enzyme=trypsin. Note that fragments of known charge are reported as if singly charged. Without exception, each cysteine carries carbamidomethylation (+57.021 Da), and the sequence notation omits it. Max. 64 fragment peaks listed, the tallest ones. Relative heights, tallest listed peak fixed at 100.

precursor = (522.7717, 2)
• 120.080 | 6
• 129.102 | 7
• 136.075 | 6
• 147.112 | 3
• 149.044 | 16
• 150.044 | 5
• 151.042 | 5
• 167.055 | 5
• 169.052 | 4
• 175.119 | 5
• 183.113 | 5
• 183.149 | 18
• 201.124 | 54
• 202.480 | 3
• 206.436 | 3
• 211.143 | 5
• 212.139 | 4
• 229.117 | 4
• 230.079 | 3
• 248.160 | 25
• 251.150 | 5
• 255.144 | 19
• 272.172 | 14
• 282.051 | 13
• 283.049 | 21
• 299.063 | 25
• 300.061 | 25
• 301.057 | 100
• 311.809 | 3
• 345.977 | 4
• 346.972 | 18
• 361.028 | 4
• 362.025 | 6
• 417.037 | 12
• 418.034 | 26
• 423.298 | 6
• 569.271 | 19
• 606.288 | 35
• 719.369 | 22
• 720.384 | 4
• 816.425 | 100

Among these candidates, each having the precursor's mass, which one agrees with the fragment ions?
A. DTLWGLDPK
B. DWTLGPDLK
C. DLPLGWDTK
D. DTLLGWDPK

C, i.e. DLPLGWDTK. Per candidate, the matched b and y ions number 1 for A, 1 for B, 6 for C and 1 for D.

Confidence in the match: 0.98
Peak identities: 129.10 -> y1-H2O, 147.11 -> y1, 201.12 -> a2, 229.12 -> b2, 248.16 -> y2, 569.27 -> internal-PLGWD, 606.29 -> y5, 719.37 -> y6, 816.43 -> y7